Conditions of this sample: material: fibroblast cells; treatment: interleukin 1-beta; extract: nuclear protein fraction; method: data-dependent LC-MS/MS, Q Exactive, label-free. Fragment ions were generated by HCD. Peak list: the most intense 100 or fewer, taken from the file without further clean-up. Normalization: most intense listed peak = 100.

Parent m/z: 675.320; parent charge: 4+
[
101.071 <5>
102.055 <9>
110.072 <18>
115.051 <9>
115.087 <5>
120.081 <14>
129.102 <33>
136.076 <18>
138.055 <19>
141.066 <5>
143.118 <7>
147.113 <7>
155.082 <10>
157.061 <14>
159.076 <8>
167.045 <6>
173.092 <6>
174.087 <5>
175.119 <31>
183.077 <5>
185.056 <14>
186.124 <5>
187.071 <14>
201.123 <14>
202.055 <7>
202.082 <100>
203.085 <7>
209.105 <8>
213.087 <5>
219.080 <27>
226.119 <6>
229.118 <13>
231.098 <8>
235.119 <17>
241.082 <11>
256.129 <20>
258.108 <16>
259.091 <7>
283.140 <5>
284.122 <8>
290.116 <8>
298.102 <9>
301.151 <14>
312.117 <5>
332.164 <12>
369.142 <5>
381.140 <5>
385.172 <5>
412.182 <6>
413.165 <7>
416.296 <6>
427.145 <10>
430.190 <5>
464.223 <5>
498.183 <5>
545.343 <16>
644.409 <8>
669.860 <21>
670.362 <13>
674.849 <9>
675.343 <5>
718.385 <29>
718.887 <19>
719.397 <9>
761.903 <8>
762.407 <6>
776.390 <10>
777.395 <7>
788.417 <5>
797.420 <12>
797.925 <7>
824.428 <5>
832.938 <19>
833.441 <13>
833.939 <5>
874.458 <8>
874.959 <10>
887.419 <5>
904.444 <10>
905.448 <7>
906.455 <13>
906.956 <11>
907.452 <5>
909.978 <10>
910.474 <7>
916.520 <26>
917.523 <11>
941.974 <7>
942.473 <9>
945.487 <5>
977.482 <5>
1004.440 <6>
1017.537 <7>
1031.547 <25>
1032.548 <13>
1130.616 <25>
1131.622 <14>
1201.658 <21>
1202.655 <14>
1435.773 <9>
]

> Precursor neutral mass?
By the relation M = (m/z − 1.00728) × 4, M is 2697.251 Da.

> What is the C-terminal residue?
Arginine, symbol R.

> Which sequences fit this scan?
1. SNVEEADAAM[Oxidation]AASPHAVDGNTVELKR: 90%

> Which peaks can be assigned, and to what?
102.055: immonium E, 110.072: immonium H, 141.066: int(AS-H2O), 159.076: int(AS), 174.087: a2, 175.119: y1, 185.056: b2-NH3, 187.071: int(AD), 201.123: int(TV), 202.082: b2, 203.085: b2 M+1, 219.080: int(AM[Oxidation]), 229.118: int(VE), 231.098: int(EE-CO), 235.119: int(PH), 241.082: int(EE-H2O), 256.129: int(ASP), 258.108: int(ADA), 259.091: int(EE), 283.140: b3-H2O, 284.122: b3-NH3, 290.116: int(AAM[Oxidation]), 301.151: b3, 412.182: b4-H2O, 413.165: b4-NH3, 416.296: y3, 430.190: b4, 545.343: y4, 644.409: y5, 669.860: y12 2+, 670.362: y12 2+ M+1, 718.385: y13 2+, 718.887: y13 2+ M+1, 761.903: y14 2+, 762.407: y14 2+ M+1, 788.417: y15-H2O 2+, 797.420: y15 2+, 797.925: y15 2+ M+1, 824.428: y16-NH3 2+, 832.938: y16 2+, 833.441: y16 2+ M+1, 833.939: y16 2+ M+2, 874.458: y17-CH4SO 2+, 874.959: y17-CH4SO 2+ M+1, 906.455: y17 2+, 906.956: y17 2+ M+1, 907.452: y17 2+ M+2, 909.978: y18-CH4SO 2+, 910.474: y18-CH4SO 2+ M+1, 916.520: y8, 917.523: y8 M+1, 941.974: y18 2+, 942.473: y18 2+ M+1, 1031.547: y9, 1032.548: y9 M+1, 1130.616: y10, 1131.622: y10 M+1, 1201.658: y11, 1202.655: y11 M+1, 1435.773: y13

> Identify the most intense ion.
The peak at m/z 202.082 belongs to b2, i.e. the first 2 residues (SN), charge 1+.